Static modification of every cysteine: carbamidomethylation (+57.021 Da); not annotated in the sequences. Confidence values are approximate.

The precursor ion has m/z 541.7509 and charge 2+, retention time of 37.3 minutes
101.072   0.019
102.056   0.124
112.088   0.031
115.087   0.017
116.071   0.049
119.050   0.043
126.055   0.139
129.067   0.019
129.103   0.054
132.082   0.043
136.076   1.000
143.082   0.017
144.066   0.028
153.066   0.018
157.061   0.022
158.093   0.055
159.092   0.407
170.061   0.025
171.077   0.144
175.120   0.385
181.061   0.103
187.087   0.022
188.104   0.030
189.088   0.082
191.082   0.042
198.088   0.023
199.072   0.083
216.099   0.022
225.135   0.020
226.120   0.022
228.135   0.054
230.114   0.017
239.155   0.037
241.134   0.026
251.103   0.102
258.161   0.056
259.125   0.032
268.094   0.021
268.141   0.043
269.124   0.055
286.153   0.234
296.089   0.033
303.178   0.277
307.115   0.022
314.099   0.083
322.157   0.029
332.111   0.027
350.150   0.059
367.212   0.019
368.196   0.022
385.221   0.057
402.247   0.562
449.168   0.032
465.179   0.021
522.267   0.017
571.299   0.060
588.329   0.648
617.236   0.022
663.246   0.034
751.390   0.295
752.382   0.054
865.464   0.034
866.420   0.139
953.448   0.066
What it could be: {"ESDYWVQR": "secure"}
Formula: C48H67N13O16
Monoisotopic mass: 1081.4829 Da
Explained intensity: 76%
Bonds covered: 7 of 7
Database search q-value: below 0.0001
From protein: Lipoprotein (FUT82_13800, A0A0B7GT51)
Position in protein: 137-144
Stretches of unproven order: none
Identified fragments:
101.072   0.019 Imm-Q
102.056   0.124 a1
112.088   0.031 Imm-R-NH3
115.087   0.017 unknown
116.071   0.049 unknown
119.050   0.043 unknown
126.055   0.139 unknown
129.067   0.019 unknown
129.103   0.054 unknown
132.082   0.043 unknown
136.076   1.000 Imm-Y
143.082   0.017 unknown
144.066   0.028 unknown
153.066   0.018 unknown
157.061   0.022 unknown
158.093   0.055 y1-NH3
159.092   0.407 Imm-W
170.061   0.025 unknown
171.077   0.144 unknown
175.120   0.385 y1
181.061   0.103 unknown
187.087   0.022 unknown
188.104   0.030 unknown
189.088   0.082 a2
191.082   0.042 unknown
198.088   0.023 unknown
199.072   0.083 b2-H2O
216.099   0.022 unknown
225.135   0.020 unknown
226.120   0.022 unknown
228.135   0.054 int. VQ
230.114   0.017 unknown
239.155   0.037 unknown
241.134   0.026 unknown
251.103   0.102 unknown
258.161   0.056 unknown
259.125   0.032 unknown
268.094   0.021 unknown
268.141   0.043 unknown
269.124   0.055 unknown
286.153   0.234 y2-NH3
296.089   0.033 unknown
303.178   0.277 y2
307.115   0.022 unknown
314.099   0.083 b3-H2O
322.157   0.029 int. YW-CO
332.111   0.027 b3
350.150   0.059 int. YW
367.212   0.019 unknown
368.196   0.022 unknown
385.221   0.057 y3-NH3
402.247   0.562 y3
449.168   0.032 unknown
465.179   0.021 int. DYW
522.267   0.017 unknown
571.299   0.060 y4-NH3
588.329   0.648 y4
617.236   0.022 unknown
663.246   0.034 b5-H2O
751.390   0.295 y5
752.382   0.054 unknown
865.464   0.034 unknown
866.420   0.139 y6
953.448   0.066 y7

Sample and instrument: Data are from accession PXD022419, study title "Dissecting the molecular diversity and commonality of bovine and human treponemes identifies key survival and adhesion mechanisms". Sample details: material: cell pellet. Digested with trypsin. Instrument of acquisition: Q Exactive.